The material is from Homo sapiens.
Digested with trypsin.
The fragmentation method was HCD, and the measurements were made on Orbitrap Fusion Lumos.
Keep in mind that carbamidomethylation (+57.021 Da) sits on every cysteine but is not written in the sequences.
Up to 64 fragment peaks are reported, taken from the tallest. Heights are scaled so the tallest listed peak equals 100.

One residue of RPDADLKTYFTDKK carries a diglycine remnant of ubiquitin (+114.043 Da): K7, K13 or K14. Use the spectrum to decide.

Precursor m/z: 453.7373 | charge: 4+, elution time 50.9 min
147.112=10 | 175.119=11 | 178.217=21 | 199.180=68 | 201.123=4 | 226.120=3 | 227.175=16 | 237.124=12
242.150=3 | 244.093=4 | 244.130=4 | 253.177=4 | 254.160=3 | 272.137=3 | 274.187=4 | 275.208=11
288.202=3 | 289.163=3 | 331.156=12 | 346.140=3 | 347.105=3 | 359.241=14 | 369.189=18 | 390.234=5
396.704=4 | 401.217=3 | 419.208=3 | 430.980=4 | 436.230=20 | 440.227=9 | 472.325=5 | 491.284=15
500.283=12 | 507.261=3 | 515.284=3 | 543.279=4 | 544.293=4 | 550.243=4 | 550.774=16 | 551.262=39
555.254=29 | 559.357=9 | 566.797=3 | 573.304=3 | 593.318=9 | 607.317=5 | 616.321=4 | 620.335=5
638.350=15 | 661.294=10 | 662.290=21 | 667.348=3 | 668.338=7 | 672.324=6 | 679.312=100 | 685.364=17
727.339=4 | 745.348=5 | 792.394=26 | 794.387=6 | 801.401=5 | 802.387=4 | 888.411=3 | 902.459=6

The fragment evidence, y2 at 275.208, y4 at 491.284 and y5 at 638.350, agrees with K7 but not with K13. It is K7, and not K14, that fits y2 at 275.208, y4 at 491.284 and y5 at 638.350. The modification is on K7: RPDADLK[+114.0429]TYFTDKK.

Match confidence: near certain, 99%
Labelled peaks:
b5 555.254
b3 369.189
y4 491.284
y5 638.350
y2 275.208
y1 147.112
b4 440.227
b6 668.338
y7 902.459
y5-18 620.335
y6 801.401
y3 390.234
b2 254.160
y6(2+) 401.217